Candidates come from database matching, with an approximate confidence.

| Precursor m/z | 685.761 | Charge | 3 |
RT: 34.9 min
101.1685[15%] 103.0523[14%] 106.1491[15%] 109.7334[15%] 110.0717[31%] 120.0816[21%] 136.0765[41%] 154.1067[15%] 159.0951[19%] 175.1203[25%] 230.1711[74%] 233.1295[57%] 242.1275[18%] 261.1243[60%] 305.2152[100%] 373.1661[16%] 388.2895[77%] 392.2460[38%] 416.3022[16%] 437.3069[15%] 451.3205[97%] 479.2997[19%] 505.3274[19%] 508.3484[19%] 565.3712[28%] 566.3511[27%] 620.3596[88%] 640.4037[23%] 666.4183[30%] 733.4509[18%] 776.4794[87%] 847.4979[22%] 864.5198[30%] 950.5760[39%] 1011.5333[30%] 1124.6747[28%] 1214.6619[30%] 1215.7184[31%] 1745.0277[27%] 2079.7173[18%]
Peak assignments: {"305.2152": "intact tag", "392.2460": "b1+", "451.3205": "y1+", "505.3274": "b2+", "566.3511": "y2+", "620.3596": "b3+", "640.4037": "b6++", "733.4509": "b4+", "776.4794": "y4+", "847.4979": "b5+"}
Top hit: [TMTpro]-SIDLNK[TMTpro]PIDK[TMTpro], probability 99%
PTMs: a TMTpro tag on the N-terminus, a TMTpro tag on K6 and a TMTpro tag on K10
Molecular formula: C74[13C]21H162N16[15N]6O26
Intensity explained: 37%
Taxon: Mus musculus
Observed mass: 2054.261 Da
Residues whose order the peaks leave open: P7-I8

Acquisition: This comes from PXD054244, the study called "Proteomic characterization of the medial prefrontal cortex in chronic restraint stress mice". Sample source (organism): Mus musculus. Medial prefrontal cortex lysed in SDS buffer with protease inhibitors, reduced with DTT, alkylated with iodoacetamide, acetone precipitated, digested, TMT labelled; LC-MS/MS on Orbitrap Fusion Lumos. Conditions of this sample: material: medial prefrontal cortex. Enzyme: trypsin. The instrument in this experiment was Orbitrap Fusion Lumos.